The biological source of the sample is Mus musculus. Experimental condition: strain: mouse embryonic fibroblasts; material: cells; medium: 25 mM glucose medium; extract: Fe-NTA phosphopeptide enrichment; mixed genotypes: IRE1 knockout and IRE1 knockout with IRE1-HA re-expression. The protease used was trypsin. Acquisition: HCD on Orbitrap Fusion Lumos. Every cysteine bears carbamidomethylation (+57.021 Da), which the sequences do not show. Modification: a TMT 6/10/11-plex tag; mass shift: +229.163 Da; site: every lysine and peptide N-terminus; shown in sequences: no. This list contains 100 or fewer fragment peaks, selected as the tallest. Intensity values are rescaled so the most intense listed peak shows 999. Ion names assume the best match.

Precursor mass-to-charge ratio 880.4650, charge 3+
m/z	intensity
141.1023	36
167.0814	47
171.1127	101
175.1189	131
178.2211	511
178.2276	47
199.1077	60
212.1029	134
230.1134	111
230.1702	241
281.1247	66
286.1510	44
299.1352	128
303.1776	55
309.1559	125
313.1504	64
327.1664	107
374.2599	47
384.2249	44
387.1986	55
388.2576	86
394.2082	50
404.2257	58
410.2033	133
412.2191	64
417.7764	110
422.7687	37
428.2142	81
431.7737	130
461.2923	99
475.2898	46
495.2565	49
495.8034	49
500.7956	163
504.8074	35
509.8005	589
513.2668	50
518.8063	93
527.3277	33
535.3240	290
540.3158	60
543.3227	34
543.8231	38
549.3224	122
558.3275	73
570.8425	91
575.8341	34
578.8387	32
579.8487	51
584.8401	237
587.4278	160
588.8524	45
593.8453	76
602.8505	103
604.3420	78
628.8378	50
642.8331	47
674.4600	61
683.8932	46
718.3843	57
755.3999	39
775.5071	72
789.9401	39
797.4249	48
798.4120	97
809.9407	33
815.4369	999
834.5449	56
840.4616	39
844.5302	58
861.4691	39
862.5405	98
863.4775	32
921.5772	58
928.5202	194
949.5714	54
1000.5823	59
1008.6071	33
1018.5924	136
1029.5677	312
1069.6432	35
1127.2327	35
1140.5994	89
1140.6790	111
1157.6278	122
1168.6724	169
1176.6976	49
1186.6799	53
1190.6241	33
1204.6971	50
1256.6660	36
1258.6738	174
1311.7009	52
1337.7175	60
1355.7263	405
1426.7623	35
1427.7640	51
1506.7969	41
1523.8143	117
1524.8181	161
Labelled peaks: y1 +R at 175.1189, y2 +Q at 303.1776, y3 +T at 404.2257, y5 +SI at 604.3420, y6 +N at 718.3843, y7 +P at 815.4369, y8 +L at 928.5202, y9 +T at 1029.5677, y10 +Q at 1157.6278, y11 +T at 1258.6738, y12 +P at 1355.7263, y13 +A at 1426.7623, y14 +P at 1523.8143, b1 +K at 587.4278, b2 +S at 674.4600, b3 +T at 775.5071, b3^2 at 388.2576, b4 +S at 862.5405, b4^2 at 431.7737, b5 +S at 949.5714, b5^2 at 475.2898, b8^2 +S(+79.97)PA at 642.8331, y2-17 at 286.1510, y3-17 at 387.1986, y7-18 at 797.4249, y7-17 at 798.4120, y10-17 at 1140.5994, y12-18 at 1337.7175, y14-17 at 1506.7969, b4-18 at 844.5302, b4-18^2 at 422.7687, b6-98 at 1018.5924, b6-98^2 at 509.8005, b7-98^2 at 558.3275, b8-98 at 1186.6799, b8-98^2 at 593.8453, a4 at 834.5449, a5 at 921.5772, internal-PT-28 at 171.1127, internal-PT at 199.1077, internal-PN at 212.1029, internal-TQ at 230.1134, internal-PNS-18 at 281.1247, internal-PNS at 299.1352, internal-PTQ-18 at 309.1559, internal-PTQ at 327.1664, internal-LPNS at 412.2191, internal-PTQT at 428.2142, internal-PAPTQ at 495.2565, internal-PNSIT at 513.2668, intact tag at 230.1702, y13 iso1 at 1427.7640, y14 iso1 at 1524.8181
Plausible peptides: {"KSTSSS(+79.97)PAPTQTLPNSITQR": 0.99}
Elemental formula: C103[13C]8H190N29[15N]2O40P
Mass error: -0.1 ppm
Bond coverage: 18 of 19
Taxon: Mus musculus
Observed mass: 2638.373 Da
Order not fixed by the main ion series: S16-I17